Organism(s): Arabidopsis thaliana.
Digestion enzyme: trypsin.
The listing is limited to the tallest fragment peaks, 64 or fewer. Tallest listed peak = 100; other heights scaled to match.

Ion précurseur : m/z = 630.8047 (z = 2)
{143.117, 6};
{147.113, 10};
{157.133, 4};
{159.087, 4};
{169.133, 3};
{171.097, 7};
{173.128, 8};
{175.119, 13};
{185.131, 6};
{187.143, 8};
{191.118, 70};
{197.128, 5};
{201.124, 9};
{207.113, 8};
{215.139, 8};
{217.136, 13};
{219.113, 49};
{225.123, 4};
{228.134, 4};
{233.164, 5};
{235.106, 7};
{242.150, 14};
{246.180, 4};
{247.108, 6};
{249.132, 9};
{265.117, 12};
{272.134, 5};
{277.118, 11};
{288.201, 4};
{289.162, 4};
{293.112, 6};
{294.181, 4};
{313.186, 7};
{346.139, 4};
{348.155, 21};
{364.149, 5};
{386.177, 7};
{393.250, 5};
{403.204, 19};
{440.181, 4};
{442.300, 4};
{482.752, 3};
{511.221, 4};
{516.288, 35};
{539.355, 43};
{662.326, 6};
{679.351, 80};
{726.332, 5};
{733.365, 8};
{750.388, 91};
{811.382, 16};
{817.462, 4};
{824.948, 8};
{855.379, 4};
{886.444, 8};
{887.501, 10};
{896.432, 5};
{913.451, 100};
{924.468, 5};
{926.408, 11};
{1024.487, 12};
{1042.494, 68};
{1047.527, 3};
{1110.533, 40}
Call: AFEYAYLNNR
Match probability: 99%
Modified residues: none
Elemental formula: C58H81N15O17
Calculated monoisotopic mass: 1259.5935 Da
Explained intensity: 67%
Bonds covered: 8 of 9
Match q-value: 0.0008
Observed mass: 1259.595 Da
Specificity: one end was not made by the enzyme
Order not shown by the fragments: A1-F2
Peak identities:
175.119,y1
191.118,a2
207.113,int(YA-CO)
219.113,b2
228.134,int(LN)
235.106,int(YA)
265.117,int(EY-CO)
272.134,y2-NH3
277.118,int(FE)
289.162,y2
293.112,int(EY)
346.139,int(EYA-H2O)
348.155,b3
364.149,int(EYA)
386.177,y3-NH3
403.204,y3
440.181,int(FEY)
511.221,b4
516.288,y4
662.326,y5-NH3
679.351,y5
733.365,y6-NH3
750.388,y6
896.432,y7-NH3
913.451,y7
1024.487,y8-H2O
1042.494,y8